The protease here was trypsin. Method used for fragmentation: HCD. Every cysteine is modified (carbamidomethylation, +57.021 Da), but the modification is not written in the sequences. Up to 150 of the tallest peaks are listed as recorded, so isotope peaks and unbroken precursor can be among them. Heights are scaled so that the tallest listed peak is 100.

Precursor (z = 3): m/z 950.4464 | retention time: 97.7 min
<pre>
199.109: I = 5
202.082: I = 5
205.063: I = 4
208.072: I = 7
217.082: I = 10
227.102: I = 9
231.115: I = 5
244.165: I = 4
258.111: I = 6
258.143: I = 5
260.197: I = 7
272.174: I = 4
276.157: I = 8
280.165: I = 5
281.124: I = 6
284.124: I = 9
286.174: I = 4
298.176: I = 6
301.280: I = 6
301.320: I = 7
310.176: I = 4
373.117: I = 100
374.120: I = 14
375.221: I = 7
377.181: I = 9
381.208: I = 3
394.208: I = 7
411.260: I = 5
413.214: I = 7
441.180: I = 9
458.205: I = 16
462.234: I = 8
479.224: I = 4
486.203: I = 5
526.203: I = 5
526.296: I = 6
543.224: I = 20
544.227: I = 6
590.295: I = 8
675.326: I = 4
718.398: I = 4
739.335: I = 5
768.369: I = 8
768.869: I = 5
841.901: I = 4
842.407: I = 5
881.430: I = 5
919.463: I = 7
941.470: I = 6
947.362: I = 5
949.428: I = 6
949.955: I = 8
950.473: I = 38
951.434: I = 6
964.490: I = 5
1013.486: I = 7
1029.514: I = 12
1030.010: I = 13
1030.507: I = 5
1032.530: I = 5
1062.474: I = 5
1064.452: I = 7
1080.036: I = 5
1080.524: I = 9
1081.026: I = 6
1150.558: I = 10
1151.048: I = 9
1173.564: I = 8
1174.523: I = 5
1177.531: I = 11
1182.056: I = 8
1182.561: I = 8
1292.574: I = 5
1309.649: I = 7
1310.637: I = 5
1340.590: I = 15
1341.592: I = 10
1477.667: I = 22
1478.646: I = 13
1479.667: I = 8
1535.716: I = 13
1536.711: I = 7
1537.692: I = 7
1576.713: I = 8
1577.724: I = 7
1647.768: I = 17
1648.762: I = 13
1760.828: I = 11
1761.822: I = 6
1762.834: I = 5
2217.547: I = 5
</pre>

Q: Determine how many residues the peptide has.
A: It has 24 residues.

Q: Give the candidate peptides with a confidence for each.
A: QNM[Oxidation]IGMTPTVIAVHYLDETEQWEK
Match probability: 0.90

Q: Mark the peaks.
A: 276.157: y2+ | 462.234: y3+ | 590.295: y4+ | 1064.452: y8+ | 1177.531: y9+ | 1340.590: y10+ | 1477.667: y11+ | 739.335: y11++ | 1576.713: y12+ | 1647.768: y13+ | 1760.828: y14+ | 1029.514: y17++ | 1080.036: y18++ | 258.143: y2-H2O+ | 373.117: b3-NH3+ | 486.203: b4-NH3+ | 543.224: b5-NH3+ | 199.109: internal TP | 258.111: internal EQ | 280.165: internal PTV-H2O | 298.176: internal PTV | 411.260: internal PTVI | 374.120: b3-NH3+ M+1 | 544.227: b5-NH3+ M+1 | 1030.010: y17++ M+1 | 1030.507: y17++ M+2 | 1341.592: y10+ M+1 | 1577.724: y12+ M+1 | 1648.762: y13+ M+1 | 1761.822: y14+ M+1 | 1762.834: y14+ M+2

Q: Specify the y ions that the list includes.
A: y2, y3, y4, y8, y9, y10, y11, y12, y13, y14, y17 and y18.

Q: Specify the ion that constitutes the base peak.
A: Ion: b3-NH3+. m/z: 373.117. Corresponds to the first 3 residues (QNM), charge 1+ after loss of ammonia.

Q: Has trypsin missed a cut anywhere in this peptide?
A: Missed cleavages: none.